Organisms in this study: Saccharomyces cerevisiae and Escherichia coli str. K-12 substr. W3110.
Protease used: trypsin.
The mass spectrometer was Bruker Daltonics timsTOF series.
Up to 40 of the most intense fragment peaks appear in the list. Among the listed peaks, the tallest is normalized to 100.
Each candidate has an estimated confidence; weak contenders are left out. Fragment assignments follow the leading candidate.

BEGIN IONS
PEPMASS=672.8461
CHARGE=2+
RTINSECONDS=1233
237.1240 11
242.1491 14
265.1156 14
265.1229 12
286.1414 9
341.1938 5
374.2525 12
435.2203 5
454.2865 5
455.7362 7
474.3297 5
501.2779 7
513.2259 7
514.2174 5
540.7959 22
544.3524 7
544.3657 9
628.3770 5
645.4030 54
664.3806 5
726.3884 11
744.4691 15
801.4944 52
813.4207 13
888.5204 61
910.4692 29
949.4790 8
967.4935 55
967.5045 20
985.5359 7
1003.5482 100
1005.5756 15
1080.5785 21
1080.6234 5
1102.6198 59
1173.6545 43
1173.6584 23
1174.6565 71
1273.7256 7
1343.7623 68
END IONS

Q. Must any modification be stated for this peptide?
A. Negative.

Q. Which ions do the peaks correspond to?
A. a2 237.12 | b2 265.12 | y3 341.19 | b4 435.22 | y9++ 455.74 | y11++ 540.80 | y7 726.39 | y8 813.42 | y9 910.47 | y10-H2O 949.48 | y10 967.49 | y11 1080.58

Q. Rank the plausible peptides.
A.
#1 TYLGPSGSQIGHK	0.99

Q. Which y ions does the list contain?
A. y3, y7, y8, y9, y10 and y11.